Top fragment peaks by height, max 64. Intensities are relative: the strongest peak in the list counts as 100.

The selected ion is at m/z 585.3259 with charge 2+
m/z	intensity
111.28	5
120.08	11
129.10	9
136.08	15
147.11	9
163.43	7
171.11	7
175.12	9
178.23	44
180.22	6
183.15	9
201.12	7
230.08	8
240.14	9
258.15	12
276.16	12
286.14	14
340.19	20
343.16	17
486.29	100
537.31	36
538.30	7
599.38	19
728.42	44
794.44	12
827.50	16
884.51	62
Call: GDLGVEIPIEK (confidence 0.99)
PTMs: none
Molecular formula: C52H88N12O18
Calculated mass: 1168.6340 Da
Mass error: +2.8 ppm
Matched intensity: 61%
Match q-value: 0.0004
Protein match: Uncharacterized protein (I4F81_012097, A0ACC3CHH7)
Location: 268-278
Neutral mass: 1168.637 Da
Order not fixed by the main ion series: G1-L3, P8-I9
Fragment ions: [(147.11, "y1"), (276.16, "y2"), (486.29, "y4"), (599.38, "y5"), (728.42, "y6"), (884.51, "y8"), (286.14, "b3"), (343.16, "b4"), (129.10, "y1-H2O"), (258.15, "a3"), (340.19, "int EIP")]

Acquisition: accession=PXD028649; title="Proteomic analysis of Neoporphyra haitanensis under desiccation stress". Source organism: Pyropia haitanensis. Sample conditions: material: thalli; treatment: hydrated (control). The enzyme used for digestion was trypsin. Instrument and fragmentation method: Orbitrap Fusion Lumos, HCD.